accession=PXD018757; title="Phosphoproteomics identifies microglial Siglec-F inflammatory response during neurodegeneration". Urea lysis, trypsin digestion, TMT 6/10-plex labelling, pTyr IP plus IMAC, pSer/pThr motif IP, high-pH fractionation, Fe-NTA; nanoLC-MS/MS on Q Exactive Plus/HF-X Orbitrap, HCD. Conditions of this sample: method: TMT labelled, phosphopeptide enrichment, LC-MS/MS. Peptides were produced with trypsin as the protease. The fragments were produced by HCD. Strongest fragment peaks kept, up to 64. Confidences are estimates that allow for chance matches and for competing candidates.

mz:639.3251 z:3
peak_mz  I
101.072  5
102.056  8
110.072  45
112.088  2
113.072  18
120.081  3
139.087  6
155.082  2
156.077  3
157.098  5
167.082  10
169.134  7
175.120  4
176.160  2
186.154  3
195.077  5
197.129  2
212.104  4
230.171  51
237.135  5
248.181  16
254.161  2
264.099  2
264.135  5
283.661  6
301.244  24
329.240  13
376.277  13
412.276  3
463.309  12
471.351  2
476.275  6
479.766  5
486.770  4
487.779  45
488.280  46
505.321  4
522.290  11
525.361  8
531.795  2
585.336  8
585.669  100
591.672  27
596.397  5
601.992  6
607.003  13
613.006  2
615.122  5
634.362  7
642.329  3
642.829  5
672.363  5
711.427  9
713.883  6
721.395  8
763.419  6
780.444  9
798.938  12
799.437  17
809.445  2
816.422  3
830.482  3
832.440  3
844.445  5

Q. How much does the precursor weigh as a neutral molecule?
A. The neutral mass is 1914.953 Da, from (m/z − 1.00728) × 3.

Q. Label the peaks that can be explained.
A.
mz,ion
102.056,imm. E
112.088,imm. R-NH3
230.171,cleaved tag
301.244,a1
329.240,b1
376.277,y1
412.276,b2-CH4SO
463.309,y2
476.275,b2
487.779,y6++
488.280,y6++ iso1
522.290,y7-H3PO4++
525.361,b3-CH4SO
596.397,b4-CH4SO
711.427,b5-CH4SO
721.395,y4
844.445,b6-H3PO4

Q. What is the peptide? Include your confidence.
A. [TMT6plex]-VM[Oxidation]LADS[Phospho]PREESK[TMT6plex] [99%]

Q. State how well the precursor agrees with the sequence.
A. Compared with the calculated m/z (639.3249), the error amounts to +0.4 ppm.

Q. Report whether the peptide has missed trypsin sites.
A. Number missed: 1, directly after R8.

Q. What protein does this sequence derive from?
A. RNA-binding protein 45 (Rbm45, Q8BHN5), residues 459 to 470.